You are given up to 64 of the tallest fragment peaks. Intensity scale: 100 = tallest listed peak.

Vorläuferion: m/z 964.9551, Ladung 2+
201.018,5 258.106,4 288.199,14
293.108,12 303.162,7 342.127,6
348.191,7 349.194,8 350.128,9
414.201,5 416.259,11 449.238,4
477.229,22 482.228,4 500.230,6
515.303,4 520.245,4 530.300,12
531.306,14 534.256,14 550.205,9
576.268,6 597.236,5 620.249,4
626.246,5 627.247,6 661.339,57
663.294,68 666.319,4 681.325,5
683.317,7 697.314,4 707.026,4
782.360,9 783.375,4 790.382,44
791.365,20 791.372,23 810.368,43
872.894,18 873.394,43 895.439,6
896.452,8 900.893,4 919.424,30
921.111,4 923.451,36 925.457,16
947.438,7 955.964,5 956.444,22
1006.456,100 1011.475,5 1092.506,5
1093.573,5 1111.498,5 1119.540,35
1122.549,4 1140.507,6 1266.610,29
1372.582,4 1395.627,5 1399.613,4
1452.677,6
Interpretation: ALYEGEFLSEEMNQLR, firm
PTMs: none
Calculated mass: 1927.8986 Da
Bonds covered: 13 of 15
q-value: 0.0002
Protein's organism: Mycobacterium phage
Precursor neutral mass: 1927.896 Da
Labelled peaks:
y2 +LR: 288.20
y3 +Q: 416.26
y4 +N: 530.30
y5 +M: 661.34
y6 +E: 790.38
y7 +E: 919.42
y8 +S: 1006.46
y9 +L: 1119.54
y10 +F: 1266.61
y11 +E: 1395.63
y12 +G: 1452.68
y13++ +E: 791.37
y14++ +Y: 872.89
b3 +ALY: 348.19
b4 +E: 477.23
b5 +G: 534.26
b6 +E: 663.29
b7 +F: 810.37
b8 +L: 923.45
b12: 1399.61
y13-H2O++: 782.36
a4: 449.24
precursor-H2O++: 955.96
precursor-NH3++: 956.44

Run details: Origin (species): Mycobacterium phage Bxb1. Conditions of this sample: material: purified phage particles; extract: SDS lysate, S-trap tryptic digest. The digesting enzyme was trypsin. Spectra from timsTOF Pro 2.